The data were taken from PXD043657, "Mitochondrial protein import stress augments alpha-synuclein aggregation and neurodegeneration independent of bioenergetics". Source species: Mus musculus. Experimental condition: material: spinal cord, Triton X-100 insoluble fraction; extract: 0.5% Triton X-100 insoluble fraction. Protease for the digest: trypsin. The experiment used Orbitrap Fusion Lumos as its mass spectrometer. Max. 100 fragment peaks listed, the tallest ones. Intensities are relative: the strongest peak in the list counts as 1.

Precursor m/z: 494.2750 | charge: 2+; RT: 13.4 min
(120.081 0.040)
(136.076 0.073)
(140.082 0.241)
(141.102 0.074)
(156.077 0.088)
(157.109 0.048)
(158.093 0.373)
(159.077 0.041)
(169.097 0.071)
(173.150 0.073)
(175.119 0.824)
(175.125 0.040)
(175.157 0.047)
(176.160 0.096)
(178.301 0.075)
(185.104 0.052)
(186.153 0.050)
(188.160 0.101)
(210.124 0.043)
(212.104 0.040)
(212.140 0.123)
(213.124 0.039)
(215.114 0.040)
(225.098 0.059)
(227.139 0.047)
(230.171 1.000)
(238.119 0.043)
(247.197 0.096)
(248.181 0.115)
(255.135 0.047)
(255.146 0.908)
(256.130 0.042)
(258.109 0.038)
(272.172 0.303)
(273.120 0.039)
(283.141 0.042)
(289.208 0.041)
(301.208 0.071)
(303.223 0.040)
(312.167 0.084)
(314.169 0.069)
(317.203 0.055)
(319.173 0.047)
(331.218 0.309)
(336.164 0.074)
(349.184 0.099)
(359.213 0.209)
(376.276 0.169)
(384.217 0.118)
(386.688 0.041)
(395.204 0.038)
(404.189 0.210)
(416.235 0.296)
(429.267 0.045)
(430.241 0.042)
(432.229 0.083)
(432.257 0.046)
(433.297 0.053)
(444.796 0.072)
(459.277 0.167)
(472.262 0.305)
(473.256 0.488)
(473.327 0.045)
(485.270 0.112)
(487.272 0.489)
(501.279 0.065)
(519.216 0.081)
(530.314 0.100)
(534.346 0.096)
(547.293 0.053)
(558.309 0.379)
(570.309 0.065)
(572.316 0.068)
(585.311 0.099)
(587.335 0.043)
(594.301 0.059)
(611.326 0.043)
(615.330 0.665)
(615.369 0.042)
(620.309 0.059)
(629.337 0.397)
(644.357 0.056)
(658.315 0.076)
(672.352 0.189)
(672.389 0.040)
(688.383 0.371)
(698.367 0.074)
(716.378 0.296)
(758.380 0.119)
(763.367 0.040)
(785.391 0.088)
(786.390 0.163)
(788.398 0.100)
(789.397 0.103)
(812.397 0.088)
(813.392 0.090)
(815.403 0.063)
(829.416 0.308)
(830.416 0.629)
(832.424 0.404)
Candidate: [+229.1629]-EGAAGTPR
ID confidence: 0.99
PTMs: a TMT 6/10/11-plex tag on the N-terminus
Monoisotopic mass: 986.5348 Da
Error: +0.7 ppm
Explained intensity: 51%
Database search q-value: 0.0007
Species: Mus musculus
Order taken from the database: none
Annotated peaks:
175.119: y1
272.172: y2
430.241: y4
501.279: y5
572.316: y6
629.337: y7
359.213: b1
416.235: b2
487.272: b3
558.309: b4
615.330: b5
716.378: b6
157.109: y1-H2O
158.093: y1-NH3
255.146: y2-NH3
611.326: y7-H2O
698.367: b6-H2O
331.218: a1
459.277: a3
530.314: a4
587.335: a5
688.383: a6
485.270: precursor-H2O 2+
159.077: int. GT
238.119: int. GTP-H2O
256.130: int. GTP
230.171: whole tag
Another precursor seems to contribute: [+229.1629]-ADGPPASHDGGDR, charge 3, m/z 494.24; its peaks: y4 404.189, b3 473.256, y5 519.216, b4 570.309